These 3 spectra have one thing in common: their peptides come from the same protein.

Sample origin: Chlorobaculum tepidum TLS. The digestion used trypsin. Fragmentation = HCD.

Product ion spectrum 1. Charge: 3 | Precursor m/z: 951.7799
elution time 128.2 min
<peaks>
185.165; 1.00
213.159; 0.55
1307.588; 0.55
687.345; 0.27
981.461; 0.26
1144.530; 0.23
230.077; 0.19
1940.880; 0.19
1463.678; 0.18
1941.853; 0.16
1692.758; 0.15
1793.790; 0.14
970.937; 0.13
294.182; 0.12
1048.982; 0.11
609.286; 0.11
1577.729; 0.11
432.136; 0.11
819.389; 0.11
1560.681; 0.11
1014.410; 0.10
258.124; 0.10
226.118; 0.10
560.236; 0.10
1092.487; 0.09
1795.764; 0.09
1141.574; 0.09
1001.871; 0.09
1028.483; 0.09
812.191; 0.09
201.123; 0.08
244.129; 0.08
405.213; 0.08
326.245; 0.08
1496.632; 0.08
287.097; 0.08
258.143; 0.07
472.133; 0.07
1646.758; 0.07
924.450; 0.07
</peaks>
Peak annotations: [(294.18, "y2 +FK"), (609.29, "y5 +GEE"), (981.46, "y8 +SER"), (1144.53, "y9 +Y"), (1307.59, "y10 +Y"), (1463.68, "y12 +GV"), (1577.73, "y13 +N"), (1692.76, "y14 +D"), (1793.79, "y15 +T"), (1940.88, "y16 +F"), (970.94, "y16++"), (1048.98, "y18++ +GV"), (213.16, "b2 +LV"), (326.25, "b3 +L"), (405.21, "y3-H2O"), (1560.68, "y13-NH3"), (185.17, "a2"), (201.12, "internal LS"), (230.08, "internal DN"), (287.10, "internal NDG"), (432.14, "internal SDND")]
Proposed sequence: LVLSDNDGVFTDNGVYYSERGEEFK
Assignment confidence: very strong

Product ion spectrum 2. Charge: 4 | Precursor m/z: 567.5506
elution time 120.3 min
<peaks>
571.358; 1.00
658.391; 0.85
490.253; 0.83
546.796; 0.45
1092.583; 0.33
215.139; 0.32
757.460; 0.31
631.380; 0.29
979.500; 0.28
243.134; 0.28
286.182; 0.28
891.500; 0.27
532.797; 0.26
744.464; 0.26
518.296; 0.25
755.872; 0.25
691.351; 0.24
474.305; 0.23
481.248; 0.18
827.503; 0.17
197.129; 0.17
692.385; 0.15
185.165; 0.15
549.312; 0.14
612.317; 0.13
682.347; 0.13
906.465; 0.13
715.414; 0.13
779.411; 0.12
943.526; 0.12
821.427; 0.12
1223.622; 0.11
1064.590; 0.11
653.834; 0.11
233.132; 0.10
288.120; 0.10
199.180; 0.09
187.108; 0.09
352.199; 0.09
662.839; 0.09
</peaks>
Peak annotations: [(474.31, "y4"), (571.36, "y5 +P"), (286.18, "y5++"), (658.39, "y6 +S"), (757.46, "y7 +V"), (943.53, "y9 +GE"), (692.39, "b6"), (821.43, "b7 +E"), (979.50, "b9 +TG"), (490.25, "b9++"), (1092.58, "b10 +I"), (546.80, "b10++"), (1223.62, "b11 +M"), (612.32, "b11++"), (662.84, "b12++ +T"), (691.35, "b13++ +G"), (755.87, "b14++ +E"), (779.41, "y15-H2O++"), (481.25, "b9-H2O++"), (653.83, "b12-H2O++"), (682.35, "b13-H2O++"), (1064.59, "a10"), (187.11, "internal VS"), (288.12, "internal ETG")]
Proposed sequence: LREHGVETGIMTGEVSPSIVR
Assignment confidence: very strong

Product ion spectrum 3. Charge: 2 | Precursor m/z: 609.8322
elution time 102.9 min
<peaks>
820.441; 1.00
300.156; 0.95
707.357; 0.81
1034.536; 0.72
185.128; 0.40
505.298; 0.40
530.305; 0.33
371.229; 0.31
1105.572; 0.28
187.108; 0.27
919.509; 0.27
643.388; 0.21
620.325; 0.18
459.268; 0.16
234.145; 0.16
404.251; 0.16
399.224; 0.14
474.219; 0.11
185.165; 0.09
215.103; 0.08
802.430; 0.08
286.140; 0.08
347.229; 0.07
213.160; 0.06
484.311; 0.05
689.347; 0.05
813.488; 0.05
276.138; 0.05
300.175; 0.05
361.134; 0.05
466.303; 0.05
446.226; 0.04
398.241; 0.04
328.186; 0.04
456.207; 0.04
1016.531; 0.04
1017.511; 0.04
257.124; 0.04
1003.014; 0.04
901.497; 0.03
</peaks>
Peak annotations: [(234.15, "y2 +SK"), (347.23, "y3 +L"), (404.25, "y4 +G"), (505.30, "y5 +T"), (620.33, "y6 +D"), (707.36, "y7 +S"), (820.44, "y8 +L"), (919.51, "y9 +V"), (1034.54, "y10 +D"), (1105.57, "y11 +A"), (185.13, "b2 +LA"), (300.16, "b3 +D"), (399.22, "b4 +V"), (689.35, "y7-H2O"), (802.43, "y8-H2O"), (901.50, "y9-H2O"), (1016.53, "y10-H2O"), (1017.51, "y10-NH3"), (371.23, "a4"), (187.11, "internal DV-CO"), (215.10, "internal DV"), (286.14, "internal ADV"), (328.19, "internal DVL"), (361.13, "internal SDTG")]
Proposed sequence: LADVLSDTGLSK
Assignment confidence: very strong
Likely interfering peptide: VLM[+15.9949]KPATPGTGLIAGGAVR, 3+, precursor 609.02. Ions: b2 213.16, y5 459.27, y6 530.31, y7 643.39, y9 813.49

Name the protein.
3-deoxy-D-manno-octulosonate 8-phosphate phosphatase KdsC (CT0824, Q8KE66).

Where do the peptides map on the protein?
LVLSDNDGVFTDNGVYYSERGEEFK (18-42), LREHGVETGIMTGEVSPSIVR (55-75), LADVLSDTGLSK (96-107).

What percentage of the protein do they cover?
They account for 58 of the protein's 172 residues (34%).